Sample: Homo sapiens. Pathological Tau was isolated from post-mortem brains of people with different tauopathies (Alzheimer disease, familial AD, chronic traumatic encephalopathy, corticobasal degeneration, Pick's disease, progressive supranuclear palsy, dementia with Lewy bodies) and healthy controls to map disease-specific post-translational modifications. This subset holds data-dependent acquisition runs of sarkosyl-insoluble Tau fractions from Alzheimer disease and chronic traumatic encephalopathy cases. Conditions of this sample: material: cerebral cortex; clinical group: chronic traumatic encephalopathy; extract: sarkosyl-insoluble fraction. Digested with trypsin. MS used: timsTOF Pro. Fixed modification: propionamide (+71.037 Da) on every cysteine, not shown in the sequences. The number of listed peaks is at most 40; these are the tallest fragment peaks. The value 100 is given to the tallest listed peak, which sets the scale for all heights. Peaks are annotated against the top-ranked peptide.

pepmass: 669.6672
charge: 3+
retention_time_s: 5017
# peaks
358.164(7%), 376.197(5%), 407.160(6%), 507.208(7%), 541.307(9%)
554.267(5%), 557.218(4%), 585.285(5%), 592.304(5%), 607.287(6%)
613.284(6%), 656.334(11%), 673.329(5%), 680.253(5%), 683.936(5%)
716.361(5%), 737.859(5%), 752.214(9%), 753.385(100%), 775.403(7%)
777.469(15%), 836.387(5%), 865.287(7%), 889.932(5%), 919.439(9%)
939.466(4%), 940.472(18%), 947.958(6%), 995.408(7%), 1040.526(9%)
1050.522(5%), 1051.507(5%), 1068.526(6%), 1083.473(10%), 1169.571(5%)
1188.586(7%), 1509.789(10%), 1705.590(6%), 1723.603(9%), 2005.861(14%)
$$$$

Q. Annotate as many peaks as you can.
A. 541.307: y5+ | 656.334: y6+ +D | 753.385: y7+ +P | 939.466: y8+ +W | 1040.526: y9+ +T | 889.932: y15++ | 358.164: b3+ +LDE | 673.329: b6+ +TTL | 1068.526: b9+ +FFT | 1169.571: y10-H2O+ | 585.285: y10-H2O++ | 1050.522: b9-H2O+

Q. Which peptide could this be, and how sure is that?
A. LDETTLFFTWPDGHVTK (near certain, 99%)

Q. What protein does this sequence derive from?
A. Trimethyllysine dioxygenase, mitochondrial (TMLHE, Q9NVH6), residues 111 to 127.

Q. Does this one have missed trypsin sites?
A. No.

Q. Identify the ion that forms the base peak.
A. The signal at m/z 753.385 corresponds to y7+, namely the last 7 residues (PDGHVTK), charge 1+.